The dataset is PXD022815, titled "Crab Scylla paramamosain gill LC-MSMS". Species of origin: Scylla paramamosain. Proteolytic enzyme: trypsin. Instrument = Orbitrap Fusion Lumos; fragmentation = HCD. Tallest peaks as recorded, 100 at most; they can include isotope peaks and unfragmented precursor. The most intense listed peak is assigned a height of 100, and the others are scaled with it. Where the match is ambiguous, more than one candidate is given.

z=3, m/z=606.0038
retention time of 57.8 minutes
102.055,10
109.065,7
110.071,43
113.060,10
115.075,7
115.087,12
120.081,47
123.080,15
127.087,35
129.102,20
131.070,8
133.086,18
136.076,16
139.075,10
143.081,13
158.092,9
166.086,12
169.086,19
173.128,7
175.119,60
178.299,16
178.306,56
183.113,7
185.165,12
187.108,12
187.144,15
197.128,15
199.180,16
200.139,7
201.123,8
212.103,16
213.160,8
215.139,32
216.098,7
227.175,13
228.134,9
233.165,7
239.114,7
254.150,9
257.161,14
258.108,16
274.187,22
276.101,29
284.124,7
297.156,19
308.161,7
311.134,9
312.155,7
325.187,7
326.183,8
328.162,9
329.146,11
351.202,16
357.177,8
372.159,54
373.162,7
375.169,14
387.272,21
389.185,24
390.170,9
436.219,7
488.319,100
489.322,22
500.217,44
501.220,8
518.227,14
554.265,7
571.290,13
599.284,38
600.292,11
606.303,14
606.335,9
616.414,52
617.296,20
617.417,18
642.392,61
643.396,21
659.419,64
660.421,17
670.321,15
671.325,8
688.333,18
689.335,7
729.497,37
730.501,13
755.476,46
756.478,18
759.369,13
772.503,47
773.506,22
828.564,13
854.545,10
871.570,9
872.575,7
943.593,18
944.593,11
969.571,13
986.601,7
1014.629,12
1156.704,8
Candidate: ELM(ox)QVAAADVIK(carb)TLVR
Probability: 90%
Formula: C78H138N22O25S; Error: -1.6 ppm; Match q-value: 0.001; Species: Scylla paramamosain
Marked peaks:
mz,ion
102.055,a1
115.087,internal-AA-CO
143.081,internal-AA
158.092,y1-NH3
175.119,y1
185.165,internal-VI-CO
200.139,internal-QV-CO
213.160,internal-VI
215.139,a2
228.134,internal-QV
257.161,y2-NH3
258.108,internal-AAD
274.187,y2
276.101,internal-M(ox)Q
329.146,internal-AAAD
357.177,internal-AADV
372.159,b3-H2O
373.162,b3-H2O M+1
375.169,internal-M(ox)QV
387.272,y3
389.185,internal-LM(ox)Q
390.170,b3
488.319,y4
489.322,y4 M+1
500.217,b4-H2O
501.220,b4-H2O M+1
518.227,b4
599.284,b5-H2O
600.292,b5-H2O M+1
617.296,b5
642.392,y5-NH3
643.396,y5-NH3 M+1
659.419,y5
660.421,y5 M+1
670.321,b6-H2O
671.325,b6-H2O M+1
688.333,b6
689.335,b6 M+1
755.476,y6-NH3
756.478,y6-NH3 M+1
759.369,b7
772.503,y6
773.506,y6 M+1
854.545,y7-NH3
871.570,y7
872.575,y7 M+1
969.571,y8-NH3
986.601,y8